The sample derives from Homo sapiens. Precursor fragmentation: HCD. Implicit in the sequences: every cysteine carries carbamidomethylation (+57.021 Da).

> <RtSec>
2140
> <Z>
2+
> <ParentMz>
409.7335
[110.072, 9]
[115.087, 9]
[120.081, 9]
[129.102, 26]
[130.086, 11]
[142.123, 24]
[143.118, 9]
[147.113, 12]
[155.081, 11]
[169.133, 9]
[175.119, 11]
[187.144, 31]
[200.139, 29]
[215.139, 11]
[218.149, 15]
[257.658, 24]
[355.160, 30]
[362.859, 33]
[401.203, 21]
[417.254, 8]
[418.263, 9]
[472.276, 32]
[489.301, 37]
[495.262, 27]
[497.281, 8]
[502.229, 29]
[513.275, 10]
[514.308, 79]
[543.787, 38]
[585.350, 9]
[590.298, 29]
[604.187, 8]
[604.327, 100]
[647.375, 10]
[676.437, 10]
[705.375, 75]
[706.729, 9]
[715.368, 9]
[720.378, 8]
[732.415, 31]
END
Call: LTDASLAK (prob. 99%)
Modifications: none
Calculated mass: 817.4545 Da
Mass error: -2.5 ppm
Order taken from the database: S5-L6
Identified fragments: y_1 (147.113), y_2 (218.149), y_4 (418.263), y_5 (489.301), y_6 (604.327), y_7 (705.375), b_2 (215.139), b_4 (401.203), y_1-H2O (129.102), y_1-NH3 (130.086), y_2-H2O (200.139), y_5-NH3 (472.276), a_2 (187.144)